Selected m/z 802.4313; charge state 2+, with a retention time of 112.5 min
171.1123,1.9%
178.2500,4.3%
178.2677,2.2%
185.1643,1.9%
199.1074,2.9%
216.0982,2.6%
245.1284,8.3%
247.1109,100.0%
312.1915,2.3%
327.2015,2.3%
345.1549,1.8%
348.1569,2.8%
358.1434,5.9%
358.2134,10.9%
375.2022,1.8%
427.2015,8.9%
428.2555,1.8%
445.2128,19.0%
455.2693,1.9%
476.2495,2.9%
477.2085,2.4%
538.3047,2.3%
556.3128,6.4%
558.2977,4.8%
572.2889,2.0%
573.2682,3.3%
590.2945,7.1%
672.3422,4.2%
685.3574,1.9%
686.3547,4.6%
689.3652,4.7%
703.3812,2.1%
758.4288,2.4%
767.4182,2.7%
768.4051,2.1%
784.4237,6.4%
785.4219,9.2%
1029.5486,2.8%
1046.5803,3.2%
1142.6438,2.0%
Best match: LVNTFNLPFLPTPM (secure, 99%)
Modifications: none; Monoisotopic mass: 1602.8480 Da; Mass error: +0.0 ppm; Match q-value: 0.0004; Observed mass: 1602.848 Da; Residues the ladder does not order: L1-N3, L7-F9, P13-M14
Annotation: int PT-CO 171.1123, a2 185.1643, int PT 199.1074, int NT 216.0982, int PF 245.1284, y2 247.1109, int LPT 312.1915, b3 327.2015, y3 348.1569, int LPF 358.2134, int FNL 375.2022, y4-H2O 427.2015, b4 428.2555, y4 445.2128, int PFLP 455.2693, int TFNL 476.2495, int NTFN 477.2085, int PFLPT 556.3128, y5 558.2977, b6-NH3 672.3422, b6 689.3652, b7-H2O 784.4237, b7-NH3 785.4219, y9 1029.5486, b9 1046.5803, b10-NH3 1142.6438

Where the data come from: Sample conditions: organism: Saccharomyces cerevisiae. The digestion used trypsin. The peptide ions were fragmented by HCD.